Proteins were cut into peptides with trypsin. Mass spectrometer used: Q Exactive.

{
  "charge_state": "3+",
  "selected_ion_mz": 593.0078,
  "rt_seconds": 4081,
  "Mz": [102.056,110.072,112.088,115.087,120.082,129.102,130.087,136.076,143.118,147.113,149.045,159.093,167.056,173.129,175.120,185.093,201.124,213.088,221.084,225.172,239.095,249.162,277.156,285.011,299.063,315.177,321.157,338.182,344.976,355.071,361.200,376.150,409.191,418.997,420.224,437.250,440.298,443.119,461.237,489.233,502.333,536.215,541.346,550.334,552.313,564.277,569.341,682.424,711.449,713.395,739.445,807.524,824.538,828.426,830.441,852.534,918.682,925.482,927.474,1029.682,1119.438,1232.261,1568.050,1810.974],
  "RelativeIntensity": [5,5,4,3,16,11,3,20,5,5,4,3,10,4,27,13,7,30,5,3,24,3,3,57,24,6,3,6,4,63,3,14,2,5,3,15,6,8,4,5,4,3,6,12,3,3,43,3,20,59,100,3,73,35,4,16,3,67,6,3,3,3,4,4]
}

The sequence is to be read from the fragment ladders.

The precursor at m/z 593.0078, charge 3+, has a neutral mass of 1776.002 Da.

The y series goes from the C-terminus, and its starting value is water plus a proton (19.018):
y1 175.120: +156.102 = R
y2 338.182: +163.062 = Y
y3 437.250: +99.068 = V
y4 550.334: +113.084 = L/I
y5 713.395: +163.061 = Y
y6 828.426: +115.031 = D
y7 925.482: +97.056 = P
Difference between MH+ and the last y ion: 851.53 = a gap, not read here

Stepping through the b ions from the N-terminus, beginning from a proton (1.007):
b 440.298: +439.291 = a gap, not read here
b 569.341: +129.043 = E
b 682.424: +113.083 = L/I
b 739.445: +57.021 = G
b 852.534: +113.089 = L/I

Reading, N- to C-terminus: [gap 439.291]ELGLPDYLVYR (unresolved stretches are given as masses). I and L are not distinguished.

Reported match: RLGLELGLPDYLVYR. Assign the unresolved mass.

- RLGL: calculated 439.291, observed 439.291
The whole peptide comes to 1775.993 Da, against 1776.002 measured.

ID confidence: 0.99
Assigned peaks:
mz,ion
102.056,immonium E
112.088,immonium R-NH3
136.076,immonium Y
175.120,y1
185.093,internal-PD-CO
213.088,internal-PD
249.162,internal-YL-CO
277.156,internal-YL
321.157,y2-NH3
338.182,y2
376.150,internal-PDY
420.224,y3-NH3
437.250,y3
440.298,b4
489.233,internal-LPDY
541.346,a5
550.334,y4
552.313,b5-NH3
569.341,b5
682.424,b6
711.449,a7
713.395,y5
739.445,b7
824.538,a8
828.426,y6
852.534,b8
925.482,y7